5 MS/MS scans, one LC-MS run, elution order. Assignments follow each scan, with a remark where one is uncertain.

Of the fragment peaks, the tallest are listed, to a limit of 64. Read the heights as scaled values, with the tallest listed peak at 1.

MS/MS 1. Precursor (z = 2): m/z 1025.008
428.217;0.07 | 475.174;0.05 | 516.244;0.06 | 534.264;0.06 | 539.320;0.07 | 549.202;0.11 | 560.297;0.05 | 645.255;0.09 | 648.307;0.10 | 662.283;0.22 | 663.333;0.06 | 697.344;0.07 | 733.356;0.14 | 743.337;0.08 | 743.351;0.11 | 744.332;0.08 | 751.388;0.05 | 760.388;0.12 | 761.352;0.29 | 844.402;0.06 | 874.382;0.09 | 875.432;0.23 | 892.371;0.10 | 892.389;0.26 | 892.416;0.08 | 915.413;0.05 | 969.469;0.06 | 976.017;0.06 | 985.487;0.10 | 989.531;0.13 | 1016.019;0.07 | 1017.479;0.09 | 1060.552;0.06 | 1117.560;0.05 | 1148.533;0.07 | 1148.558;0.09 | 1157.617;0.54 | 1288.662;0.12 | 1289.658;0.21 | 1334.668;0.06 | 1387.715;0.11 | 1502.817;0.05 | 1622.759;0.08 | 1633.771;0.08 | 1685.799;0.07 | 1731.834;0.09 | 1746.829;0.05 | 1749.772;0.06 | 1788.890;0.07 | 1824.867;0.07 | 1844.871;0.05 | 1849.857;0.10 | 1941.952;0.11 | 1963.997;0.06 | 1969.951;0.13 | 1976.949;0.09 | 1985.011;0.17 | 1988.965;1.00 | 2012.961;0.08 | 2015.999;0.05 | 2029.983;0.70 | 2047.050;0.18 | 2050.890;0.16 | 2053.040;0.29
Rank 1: M(ox)QN(deam)GTLVMPAINVNDSVTK [moderate, 65%]; alternatively M(ox)Q(deam)NGTLVMPAINVNDSVTK [very low, 25%]
Neutral mass: 2048.001 Da
Interpreted peaks (best match): {"b5": 549.20, "b6-NH3": 645.26, "b6": 662.28, "y6": 663.33, "a7": 733.36, "b7-H2O": 743.34, "b7-NH3": 744.33, "b7": 761.35, "b8-H2O": 874.38, "b8": 892.39, "y9": 989.53, "y11": 1157.62, "y12": 1288.66, "y13": 1387.72}

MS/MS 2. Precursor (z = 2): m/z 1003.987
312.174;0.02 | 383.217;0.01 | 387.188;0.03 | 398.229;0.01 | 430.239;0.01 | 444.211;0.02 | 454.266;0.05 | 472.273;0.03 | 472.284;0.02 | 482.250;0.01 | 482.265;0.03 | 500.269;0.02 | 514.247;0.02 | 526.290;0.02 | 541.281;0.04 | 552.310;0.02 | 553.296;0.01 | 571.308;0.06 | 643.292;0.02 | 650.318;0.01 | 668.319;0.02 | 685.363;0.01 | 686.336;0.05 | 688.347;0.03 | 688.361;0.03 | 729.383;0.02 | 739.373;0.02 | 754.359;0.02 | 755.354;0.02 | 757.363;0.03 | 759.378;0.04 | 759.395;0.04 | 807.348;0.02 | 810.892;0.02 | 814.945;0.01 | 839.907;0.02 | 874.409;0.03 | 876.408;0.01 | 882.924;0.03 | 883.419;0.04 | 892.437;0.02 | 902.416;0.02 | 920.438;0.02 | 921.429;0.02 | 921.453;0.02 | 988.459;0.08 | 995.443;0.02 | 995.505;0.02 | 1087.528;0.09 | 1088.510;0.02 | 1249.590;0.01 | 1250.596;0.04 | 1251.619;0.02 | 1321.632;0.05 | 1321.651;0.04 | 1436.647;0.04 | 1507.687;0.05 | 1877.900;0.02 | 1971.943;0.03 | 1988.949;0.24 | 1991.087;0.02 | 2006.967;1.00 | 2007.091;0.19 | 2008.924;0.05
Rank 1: Q(deam)LSGLADAYVNDAFGTAHR [very high, 98%]
Bonds covered: 15 of 18; Neutral mass: 2005.959 Da
Interpreted peaks: {"y2": 312.17, "y3": 383.22, "b4": 387.19, "a5": 472.27, "b5-H2O": 482.27, "b5": 500.27, "y5": 541.28, "b6-H2O": 553.30, "b6": 571.31, "b7-H2O": 668.32, "b7": 686.34, "y6": 688.35, "b8-H2O": 739.37, "y14 2+": 754.36, "b8": 757.36, "y7": 759.40, "y15 2+": 810.89, "y8": 874.41, "y17 2+": 882.92, "y17 2+ 13C": 883.42, "a9": 892.44, "b9-H2O": 902.42, "b9": 920.44, "y9": 988.46, "y10": 1087.53, "y11": 1250.60, "y12": 1321.63, "y13": 1436.65, "y14": 1507.69, "y18": 1877.90, "parent": 2006.97}

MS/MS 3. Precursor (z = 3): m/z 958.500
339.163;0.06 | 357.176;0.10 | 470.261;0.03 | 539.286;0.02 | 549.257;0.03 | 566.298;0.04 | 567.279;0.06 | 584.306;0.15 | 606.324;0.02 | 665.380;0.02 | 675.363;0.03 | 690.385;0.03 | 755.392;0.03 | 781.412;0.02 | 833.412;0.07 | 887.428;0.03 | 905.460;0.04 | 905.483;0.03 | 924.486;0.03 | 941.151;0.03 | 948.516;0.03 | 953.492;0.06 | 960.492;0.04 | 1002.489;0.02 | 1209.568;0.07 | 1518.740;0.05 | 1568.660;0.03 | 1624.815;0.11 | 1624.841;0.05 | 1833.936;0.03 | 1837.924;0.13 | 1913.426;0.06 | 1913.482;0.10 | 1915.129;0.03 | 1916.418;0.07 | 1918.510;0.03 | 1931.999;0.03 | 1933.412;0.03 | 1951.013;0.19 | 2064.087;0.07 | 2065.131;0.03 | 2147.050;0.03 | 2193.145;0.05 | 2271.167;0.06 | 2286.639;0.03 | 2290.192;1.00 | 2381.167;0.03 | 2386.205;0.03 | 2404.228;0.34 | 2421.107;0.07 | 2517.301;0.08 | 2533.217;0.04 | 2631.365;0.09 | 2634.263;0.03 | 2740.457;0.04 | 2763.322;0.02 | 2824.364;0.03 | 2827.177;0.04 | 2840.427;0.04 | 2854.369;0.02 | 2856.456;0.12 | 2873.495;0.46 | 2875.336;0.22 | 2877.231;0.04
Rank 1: ELNLNPEILNVN(deam)GGAIALGHPLGC(cam)TGTK [high, 85%]; alternatively anything else [very low, 15%]
Bonds covered: 12 of 27; Neutral mass: 2872.478 Da
Interpreted peaks: {"b3-H2O": 339.16, "b3": 357.18, "b4": 470.26, "b5-H2O": 566.30, "b5-NH3": 567.28, "b5": 584.31, "y12 2+": 606.32, "y16 2+": 755.39, "y8": 833.41, "b8-H2O": 905.48, "y17": 1624.82, "y19": 1837.92, "y20": 1951.01, "y21": 2064.09, "y22": 2193.15, "y23": 2290.19, "y24-H2O": 2386.21, "y24": 2404.23, "y25": 2517.30, "y26": 2631.37, "parent": 2873.50}

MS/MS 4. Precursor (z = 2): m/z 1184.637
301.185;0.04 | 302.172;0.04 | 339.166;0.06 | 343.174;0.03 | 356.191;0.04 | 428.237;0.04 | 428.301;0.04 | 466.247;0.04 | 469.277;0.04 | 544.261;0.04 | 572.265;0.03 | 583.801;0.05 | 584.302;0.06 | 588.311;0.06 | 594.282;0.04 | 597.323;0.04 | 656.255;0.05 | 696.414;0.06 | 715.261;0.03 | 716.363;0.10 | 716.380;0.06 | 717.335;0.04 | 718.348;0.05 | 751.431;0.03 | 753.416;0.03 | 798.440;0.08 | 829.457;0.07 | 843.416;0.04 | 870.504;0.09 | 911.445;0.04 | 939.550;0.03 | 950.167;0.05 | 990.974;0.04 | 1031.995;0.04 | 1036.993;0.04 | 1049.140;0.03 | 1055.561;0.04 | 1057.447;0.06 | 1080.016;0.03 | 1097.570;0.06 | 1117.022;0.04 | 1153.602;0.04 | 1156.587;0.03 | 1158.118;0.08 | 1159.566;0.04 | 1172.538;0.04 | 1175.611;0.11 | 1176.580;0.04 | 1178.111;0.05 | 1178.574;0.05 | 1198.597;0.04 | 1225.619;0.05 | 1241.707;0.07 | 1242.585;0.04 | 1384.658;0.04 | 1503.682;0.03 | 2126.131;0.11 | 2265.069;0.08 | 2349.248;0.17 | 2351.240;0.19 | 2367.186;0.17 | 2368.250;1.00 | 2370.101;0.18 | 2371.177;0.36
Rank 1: NQILN(deam)LTTDNANILLQIDNAR [low, 60%]; alternatively anything else [low, 40%]
Neutral mass: 2367.259 Da
Interpreted peaks: {"b3-NH3": 339.17, "y3-NH3": 343.17, "b3": 356.19, "b4": 469.28, "b5": 584.30, "y5": 588.31, "y6": 716.36, "b7": 798.44, "y7": 829.46, "parent-H2O 2+": 1175.61, "y19": 2126.13, "parent": 2368.25}

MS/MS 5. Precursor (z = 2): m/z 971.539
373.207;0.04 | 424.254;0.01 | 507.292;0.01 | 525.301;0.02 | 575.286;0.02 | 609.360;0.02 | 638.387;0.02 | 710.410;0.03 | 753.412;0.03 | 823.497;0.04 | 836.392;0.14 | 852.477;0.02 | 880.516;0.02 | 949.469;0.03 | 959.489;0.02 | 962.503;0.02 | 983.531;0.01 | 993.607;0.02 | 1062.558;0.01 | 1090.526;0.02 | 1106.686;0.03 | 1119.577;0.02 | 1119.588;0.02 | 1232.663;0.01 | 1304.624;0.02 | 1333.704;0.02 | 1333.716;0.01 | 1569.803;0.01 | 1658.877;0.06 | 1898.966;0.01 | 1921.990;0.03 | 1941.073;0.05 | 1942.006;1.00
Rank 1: LGLPEVTLGLIPGYGGTQ(deam)R [moderate, 80%]; alternatively anything else [very low, 20%]
Neutral mass: 1941.063 Da
Interpreted peaks: {"b6": 609.36, "b7": 710.41, "b8": 823.50, "y8": 836.39, "b9": 880.52, "y9": 949.47, "b10": 993.61, "y10": 1062.56, "b11": 1106.69, "y11": 1119.58, "y12": 1232.66, "y13": 1333.72, "y16": 1658.88}

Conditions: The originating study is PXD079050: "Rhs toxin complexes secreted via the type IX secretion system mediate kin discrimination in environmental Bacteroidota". Sampled organism(s): Chryseobacterium nematophagum. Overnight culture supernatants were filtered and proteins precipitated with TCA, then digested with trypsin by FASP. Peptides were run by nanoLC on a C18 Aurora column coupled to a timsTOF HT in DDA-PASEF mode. Experimental condition: material: culture supernatant (secreted proteins); time: overnight culture; extract: TCA precipitation. The protease used was trypsin. Data acquired on timsTOF HT.